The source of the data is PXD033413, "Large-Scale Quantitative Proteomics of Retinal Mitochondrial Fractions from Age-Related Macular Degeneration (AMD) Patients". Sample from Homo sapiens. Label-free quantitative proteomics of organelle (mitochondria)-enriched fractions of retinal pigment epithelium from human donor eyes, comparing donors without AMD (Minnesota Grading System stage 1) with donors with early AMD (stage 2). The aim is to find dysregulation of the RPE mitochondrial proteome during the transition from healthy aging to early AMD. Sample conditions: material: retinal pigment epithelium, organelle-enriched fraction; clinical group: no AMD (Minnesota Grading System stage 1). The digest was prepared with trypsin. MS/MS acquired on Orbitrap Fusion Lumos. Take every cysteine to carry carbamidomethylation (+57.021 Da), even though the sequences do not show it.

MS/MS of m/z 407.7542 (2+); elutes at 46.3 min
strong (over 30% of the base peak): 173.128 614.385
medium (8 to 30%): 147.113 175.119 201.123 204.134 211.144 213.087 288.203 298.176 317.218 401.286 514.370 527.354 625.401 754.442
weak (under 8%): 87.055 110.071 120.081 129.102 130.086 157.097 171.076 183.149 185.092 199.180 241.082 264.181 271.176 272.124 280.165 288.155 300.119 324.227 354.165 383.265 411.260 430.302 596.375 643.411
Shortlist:
1) SLSPIIGK, high
Mods: none
Mass error: -2.6 ppm
Backbone bonds with an ion: 6 of 7
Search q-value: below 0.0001
Protein's organism: Homo sapiens
Measured neutral mass: 813.494 Da
Matched peaks:
y1-H2O: 129.102
y1-NH3: 130.086
y1: 147.113
internal-SP-CO: 157.097
a2: 173.128
internal-PI-CO: 183.149
internal-SP: 185.092
b2: 201.123
y2: 204.134
internal-PI: 211.144
y5++: 264.181
internal-LSP-H2O: 280.165
b3: 288.155
internal-LSP: 298.176
y3: 317.218
internal-PII: 324.227
internal-LSPI: 411.260
y4: 430.302
y5: 527.354
y6-H2O: 596.375
y6: 614.385